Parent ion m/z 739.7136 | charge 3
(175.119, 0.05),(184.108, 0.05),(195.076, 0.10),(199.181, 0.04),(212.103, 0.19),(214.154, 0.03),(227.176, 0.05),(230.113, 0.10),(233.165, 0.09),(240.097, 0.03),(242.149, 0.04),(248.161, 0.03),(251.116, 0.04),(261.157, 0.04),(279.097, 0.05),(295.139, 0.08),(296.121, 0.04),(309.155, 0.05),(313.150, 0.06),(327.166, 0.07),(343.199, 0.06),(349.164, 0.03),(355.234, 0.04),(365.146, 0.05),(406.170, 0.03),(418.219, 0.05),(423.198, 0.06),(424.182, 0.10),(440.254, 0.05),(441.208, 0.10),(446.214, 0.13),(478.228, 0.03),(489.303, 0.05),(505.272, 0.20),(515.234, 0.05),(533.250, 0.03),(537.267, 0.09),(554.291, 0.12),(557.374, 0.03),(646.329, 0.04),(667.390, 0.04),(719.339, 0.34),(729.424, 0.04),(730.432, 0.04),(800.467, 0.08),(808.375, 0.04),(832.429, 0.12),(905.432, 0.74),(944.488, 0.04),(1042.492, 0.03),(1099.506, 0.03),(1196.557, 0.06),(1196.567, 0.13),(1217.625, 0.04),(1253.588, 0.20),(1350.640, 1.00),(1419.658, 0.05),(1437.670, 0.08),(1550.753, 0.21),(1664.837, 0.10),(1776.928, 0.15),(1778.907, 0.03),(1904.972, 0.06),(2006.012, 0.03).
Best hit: NPTQLIISPGPGHPSTDSGVSR
Est. probability: 99%
Monoisotopic mass: 2216.1186 Da; Intensity explained: 82%; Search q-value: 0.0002; Measured neutral mass: 2216.119 Da; Residues the ladder does not order: N1-P2, S15-D17, S18-S21
Labelled peaks:
1350.64: y14
905.43: y9
719.34: y15^2
1550.75: y16
1253.59: y13
505.27: y5
212.10: b2
1776.93: y18
446.21: int(PGPGH)
1196.57: y12
832.43: y17^2
554.29: b5
195.08: b2-NH3
424.18: b4-NH3
230.11: int(TQ)
441.21: b4
537.27: b5-NH3
295.14: b3-H2O
1437.67: y15
327.17: int(PTQ)
343.20: int(TQL)
313.15: b3
1904.97: y19
423.20: b4-H2O
184.11: a2
1419.66: y15-H2O
227.18: int(LI)
309.16: int(PGPG)
175.12: y1
296.12: b3-NH3
944.49: y19-NH3^2
808.38: y8
355.23: int(QLI)
242.15: int(QL)
199.18: int(LI-CO)
1042.49: y10
349.16: int(GPGH)
2006.01: y20
1099.51: y11
214.15: int(QL-CO)

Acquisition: Sample species: Verticillium dahliae JR2. Conditions of this sample: strain: JR2; material: mycelium; medium: simulated xylem medium; time: 2 days; extract: GFP pull-down eluate. Digestion: trypsin. Mass spectrometer: Q Exactive HF. Peaks come from MaxQuant's processed lists, in which most multiply charged fragments are given as 1+.